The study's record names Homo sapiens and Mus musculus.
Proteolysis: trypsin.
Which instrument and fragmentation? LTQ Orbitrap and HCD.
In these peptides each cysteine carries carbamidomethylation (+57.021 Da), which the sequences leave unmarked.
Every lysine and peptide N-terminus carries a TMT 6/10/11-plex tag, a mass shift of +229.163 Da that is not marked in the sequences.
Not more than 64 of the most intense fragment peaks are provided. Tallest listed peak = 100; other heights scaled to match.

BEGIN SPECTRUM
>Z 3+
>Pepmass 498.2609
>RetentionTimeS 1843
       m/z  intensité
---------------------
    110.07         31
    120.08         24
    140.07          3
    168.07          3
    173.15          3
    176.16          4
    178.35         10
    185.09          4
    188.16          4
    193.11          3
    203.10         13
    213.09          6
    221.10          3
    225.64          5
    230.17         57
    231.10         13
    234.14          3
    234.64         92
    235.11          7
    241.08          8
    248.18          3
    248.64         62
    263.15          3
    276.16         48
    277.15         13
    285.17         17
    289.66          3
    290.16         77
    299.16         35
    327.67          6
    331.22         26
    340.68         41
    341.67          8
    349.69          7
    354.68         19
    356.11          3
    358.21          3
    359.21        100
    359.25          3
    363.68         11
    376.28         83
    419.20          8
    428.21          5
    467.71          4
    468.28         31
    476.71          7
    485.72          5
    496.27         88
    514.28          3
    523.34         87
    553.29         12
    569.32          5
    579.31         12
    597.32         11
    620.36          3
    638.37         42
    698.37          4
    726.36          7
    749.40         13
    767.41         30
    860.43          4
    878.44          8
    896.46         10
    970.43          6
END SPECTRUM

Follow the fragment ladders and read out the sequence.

Precursor (3+) at m/z 498.2609: neutral mass 1491.761 Da.

y ladder, read from the C-terminal end, beginning with water plus a proton (19.018):
y1 376.28: +357.26 = K(+229.16)
y2 523.34: +147.06 = F
y3 638.37: +115.03 = D
y4 767.41: +129.04 = E
y5 896.46: +129.05 = E
Whole peptide (MH+) minus the last y ion: 596.31 = a gap (residues unknown)

From the N-terminus, the b series, with one proton (1.007) as its origin:
b1 359.21: +358.20 = E with the terminal +229.16
b2 496.27: +137.06 = H
b3 597.32: +101.05 = T
b4 726.36: +129.04 = E
b6 970.43: +244.07 = a mass that would fit D + E, or M(+15.99) + P
MH+ - H2O - last b ion: 504.33 = a mass that would fit F + K(+229.16)

The matched peptide is EHTEEDFK, calculated mass 1491.761 Da.

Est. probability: 0.99
Peak identities: 110.07 immonium H, 120.08 immonium F, 203.10 int(TE-CO), 213.09 int(TE-H2O), 230.17 whole tag, 231.10 int(TE), 248.64 b2²⁺, 290.16 b3-H2O²⁺, 299.16 b3²⁺, 331.22 a1, 354.68 b4-H2O²⁺, 359.21 b1, 359.25 y1-NH3, 363.68 b4²⁺, 376.28 y1, 419.20 b5-H2O²⁺, 428.21 b5²⁺, 468.28 a2, 476.71 b6-H2O²⁺, 485.72 b6²⁺, 496.27 b2, 523.34 y2, 569.32 a3, 579.31 b3-H2O, 597.32 b3, 620.36 y3-H2O, 638.37 y3, 698.37 a4, 726.36 b4, 749.40 y4-H2O, 767.41 y4, 878.44 y5-H2O, 896.46 y5, 970.43 b6